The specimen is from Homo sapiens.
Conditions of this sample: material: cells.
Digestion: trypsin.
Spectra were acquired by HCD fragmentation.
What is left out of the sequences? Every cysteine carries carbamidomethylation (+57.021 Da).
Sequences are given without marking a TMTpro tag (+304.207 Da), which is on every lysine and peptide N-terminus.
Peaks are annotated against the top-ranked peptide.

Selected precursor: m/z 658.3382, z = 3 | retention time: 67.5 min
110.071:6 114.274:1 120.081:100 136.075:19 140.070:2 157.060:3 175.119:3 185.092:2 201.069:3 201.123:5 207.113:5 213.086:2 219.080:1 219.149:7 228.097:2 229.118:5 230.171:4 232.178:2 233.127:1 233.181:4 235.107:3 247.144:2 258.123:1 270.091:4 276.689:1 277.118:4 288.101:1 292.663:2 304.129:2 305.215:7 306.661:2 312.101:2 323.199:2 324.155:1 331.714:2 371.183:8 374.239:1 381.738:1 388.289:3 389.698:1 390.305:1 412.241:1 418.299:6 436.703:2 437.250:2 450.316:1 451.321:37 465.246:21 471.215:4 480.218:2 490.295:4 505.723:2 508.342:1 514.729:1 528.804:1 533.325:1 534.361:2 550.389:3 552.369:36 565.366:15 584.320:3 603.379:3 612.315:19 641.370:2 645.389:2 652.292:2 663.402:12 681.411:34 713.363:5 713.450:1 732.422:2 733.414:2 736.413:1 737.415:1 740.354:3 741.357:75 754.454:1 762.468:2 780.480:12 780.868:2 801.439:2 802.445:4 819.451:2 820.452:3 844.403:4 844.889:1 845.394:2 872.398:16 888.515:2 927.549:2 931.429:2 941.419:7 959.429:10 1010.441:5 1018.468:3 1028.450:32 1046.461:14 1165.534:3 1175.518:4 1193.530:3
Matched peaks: 120.081 is immonium F | 741.357 is b3+ | 451.321 is y1+ | 552.369 is y2+ | 681.411 is y3+ | 1028.450 is b6-H2O+ | 465.246 is b1+ | 612.315 is b2+ | 872.398 is b4+ | 1046.461 is b6+ | 780.480 is y4+ | 663.402 is y3-H2O+ | 959.429 is b5+ | 305.215 is whole tag | 219.149 is int(FV-CO) | 941.419 is b5-H2O+ | 713.363 is a3+ | 207.113 is int(SF-CO) | 201.123 is int(VE-CO) | 229.118 is int(VE) | 1175.518 is b7-H2O+ | 277.118 is int(FE) | 844.403 is a4+ | 201.069 is int(MS-H2O) | 1165.534 is a7+ | 1193.530 is b7+ | 235.107 is int(SF) | 584.320 is a2+ | 1018.468 is a6+ | 762.468 is y4-H2O+ | 247.144 is int(FV) | 437.250 is a1+ | 534.361 is y2-H2O+ | 927.549 is y5+ | 219.080 is int(MS) | 381.738 is y4-H2O++ | 276.689 is y2++
Proposed peptides: {"CFEMSSFVETK": "firm"}
Mods: only the fixed ones; Theoretical neutral mass: 1971.9931 Da; Mass error: -0.2 ppm; Cleavages seen: 10 of 10; Protein: 1-phosphatidylinositol 4,5-bisphosphate phosphodiesterase beta-3 (PLCB3, Q01970); Order not fixed by the main ion series: none